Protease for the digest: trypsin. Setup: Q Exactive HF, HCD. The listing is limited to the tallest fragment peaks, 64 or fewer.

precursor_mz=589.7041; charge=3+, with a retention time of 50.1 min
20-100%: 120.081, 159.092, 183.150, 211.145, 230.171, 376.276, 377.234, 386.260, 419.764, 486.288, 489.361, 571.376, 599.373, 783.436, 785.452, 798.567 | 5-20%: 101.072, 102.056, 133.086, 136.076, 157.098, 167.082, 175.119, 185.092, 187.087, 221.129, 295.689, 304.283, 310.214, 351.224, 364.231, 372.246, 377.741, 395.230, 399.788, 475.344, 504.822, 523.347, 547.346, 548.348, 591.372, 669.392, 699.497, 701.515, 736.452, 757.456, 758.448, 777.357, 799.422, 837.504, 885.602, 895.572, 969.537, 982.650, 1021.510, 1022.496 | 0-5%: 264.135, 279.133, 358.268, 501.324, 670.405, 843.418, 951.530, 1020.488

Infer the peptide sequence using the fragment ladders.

From precursor m/z 589.7041 and charge 3+, the neutral mass comes to 1766.090 Da.

Reading the y ions from the C-terminus, with water plus a proton (19.018) as the start:
y1 376.276: +357.258 = K(+229.16)
y2 489.361: +113.085 = L/I
y4 701.515: +212.154 = tentatively L/I + V, order unknown
y5 798.567: +97.052 = P
y6 885.602: +87.035 = S
y7 982.650: +97.048 = P
Last y ion to whole peptide (MH+): 784.45 = an unassigned stretch

Reading the b ions from the N-terminus, with a proton (1.007) as the start:
b2 372.246: +371.239 = possibly A + A, after taking off the terminal +229.16
b3 486.288: +114.042 = N
b4 599.373: +113.085 = L/I
b5 785.452: +186.079 = W
b7 969.537: +184.085 = tentatively P + S, order unknown

Reading, N- to C-terminus: [gap 371.239]NLWPSP[gap 212.154]LK[TMT6plex] (unresolved stretches are given as masses). Any L could be I.

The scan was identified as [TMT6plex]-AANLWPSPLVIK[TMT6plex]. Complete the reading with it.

371.239 = [TMT6plex]-AA (calculated 371.237)
212.154 = LV (calculated 212.152)
The whole peptide comes to 1766.086 Da, against 1766.090 measured.

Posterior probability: 0.99
Peak assignments: 157.10 (internal PS-CO) | 159.09 (immonium W) | 167.08 (internal PS-H2O) | 183.15 (internal PL-CO) | 185.09 (internal PS) | 211.15 (internal PL) | 230.17 (intact tag) | 310.21 (internal PLV) | 358.27 (y1-H2O) | 372.25 (b2) | 376.28 (y1) | 395.23 (internal PSPL) | 399.79 (y5 2+) | 486.29 (b3) | 489.36 (y2) | 571.38 (a4) | 599.37 (b4) | 701.52 (y4) | 757.46 (a5) | 785.45 (b5) | 798.57 (y5) | 885.60 (y6) | 951.53 (b7-H2O) | 969.54 (b7) | 982.65 (y7)